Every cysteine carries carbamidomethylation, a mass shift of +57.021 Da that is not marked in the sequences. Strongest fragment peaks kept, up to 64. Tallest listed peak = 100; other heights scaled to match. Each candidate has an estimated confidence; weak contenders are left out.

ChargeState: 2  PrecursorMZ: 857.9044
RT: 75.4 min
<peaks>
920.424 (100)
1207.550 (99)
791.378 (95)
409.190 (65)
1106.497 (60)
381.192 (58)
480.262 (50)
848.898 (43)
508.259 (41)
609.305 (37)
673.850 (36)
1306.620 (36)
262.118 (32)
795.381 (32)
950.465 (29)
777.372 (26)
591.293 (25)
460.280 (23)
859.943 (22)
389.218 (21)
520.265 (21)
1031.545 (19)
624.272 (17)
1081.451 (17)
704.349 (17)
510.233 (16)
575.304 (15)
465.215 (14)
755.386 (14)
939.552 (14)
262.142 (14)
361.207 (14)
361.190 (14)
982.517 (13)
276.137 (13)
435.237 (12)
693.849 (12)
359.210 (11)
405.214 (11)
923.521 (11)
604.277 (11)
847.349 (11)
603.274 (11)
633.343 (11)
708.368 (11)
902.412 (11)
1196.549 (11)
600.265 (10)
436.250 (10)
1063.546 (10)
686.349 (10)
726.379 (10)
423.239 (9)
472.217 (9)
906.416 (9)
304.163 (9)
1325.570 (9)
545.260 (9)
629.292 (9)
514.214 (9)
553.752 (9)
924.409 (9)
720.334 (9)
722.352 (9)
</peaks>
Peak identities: y8 920.424; y10 1207.550; y7 791.378; b4 409.190; y9 1106.497; a4 381.192; a5 480.262; parent-18(2+) 848.898; b5 508.259; b6 609.305; y11 1306.620; b3 262.118; b7 795.381; b7-18 777.372; b6-18 591.293; y4 460.280; y6 704.349; y5 575.304; y2 262.142; y3 361.207; internal GFVT 405.214; y10(2+) 604.277; y8-18 902.412; b8-18 906.416; y9(2+) 553.752; b8 924.409
Suggested sequence: GFGFVTWESEDVVDK
P(correct): 99%
Calculated monoisotopic mass: 1713.7886 Da | Precursor mass error: +3.3 ppm | Matched intensity: 65% | Cleavages seen: 11 of 14 | Observed mass: 1713.794 Da | Order taken from the database: G1-G3, D14-K15

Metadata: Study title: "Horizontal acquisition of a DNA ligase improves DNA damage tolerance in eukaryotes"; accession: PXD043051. The analysed material came from Adineta vaga. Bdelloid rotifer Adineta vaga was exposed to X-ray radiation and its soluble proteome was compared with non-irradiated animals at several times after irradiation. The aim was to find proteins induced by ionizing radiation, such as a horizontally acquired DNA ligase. Experimental condition: material: whole animal soluble protein extract. Protein cleavage by trypsin. Source instrument: timsTOF Pro.